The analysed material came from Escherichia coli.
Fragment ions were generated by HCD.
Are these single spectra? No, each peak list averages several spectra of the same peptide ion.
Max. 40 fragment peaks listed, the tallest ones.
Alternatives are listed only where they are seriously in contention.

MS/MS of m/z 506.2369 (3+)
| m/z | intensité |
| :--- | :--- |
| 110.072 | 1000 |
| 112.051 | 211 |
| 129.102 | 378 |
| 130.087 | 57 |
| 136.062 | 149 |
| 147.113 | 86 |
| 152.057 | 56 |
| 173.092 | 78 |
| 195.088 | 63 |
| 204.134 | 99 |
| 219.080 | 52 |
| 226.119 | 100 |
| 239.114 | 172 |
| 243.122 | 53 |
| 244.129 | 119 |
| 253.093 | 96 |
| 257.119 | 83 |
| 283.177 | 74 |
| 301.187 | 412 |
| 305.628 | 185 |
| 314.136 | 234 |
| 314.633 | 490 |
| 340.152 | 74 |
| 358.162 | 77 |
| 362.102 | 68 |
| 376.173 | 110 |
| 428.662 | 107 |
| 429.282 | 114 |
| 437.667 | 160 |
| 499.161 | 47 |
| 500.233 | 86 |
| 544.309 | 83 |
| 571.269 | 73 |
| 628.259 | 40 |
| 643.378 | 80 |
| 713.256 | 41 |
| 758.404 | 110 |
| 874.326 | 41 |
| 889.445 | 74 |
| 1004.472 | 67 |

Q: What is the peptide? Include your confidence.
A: HTHHDMDVDKPGK 0.99

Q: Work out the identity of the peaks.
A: 110.072 -> imm(H); 129.102 -> y1-18; 130.087 -> y1-17; 147.113 -> y1; 204.134 -> y2; 239.114 -> b2; 244.129 -> internal DK; 253.093 -> internal HD; 257.119 -> b4^2+; 283.177 -> y3-18; 301.187 -> y3; 305.628 -> b5-18^2+; 314.633 -> b5^2+; 358.162 -> b3-18; 362.102 -> internal DMD; 376.173 -> b3; 428.662 -> b7-18^2+; 429.282 -> y4; 437.667 -> b7^2+; 499.161 -> internal HDMD; 500.233 -> precursor-18^3+; 544.309 -> y5; 571.269 -> y10^2+; 628.259 -> b5; 643.378 -> y6; 758.404 -> y7; 874.326 -> b7; 889.445 -> y8; 1004.472 -> y9

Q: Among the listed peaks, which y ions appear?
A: y1, y2, y3, y4, y5, y6, y7, y8, y9 and y10.

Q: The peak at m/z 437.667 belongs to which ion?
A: m/z 437.667 corresponds to b7^2+, i.e. the first 7 residues (HTHHDMD), charge 2+.

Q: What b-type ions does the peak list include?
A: b2, b3, b4, b5 and b7.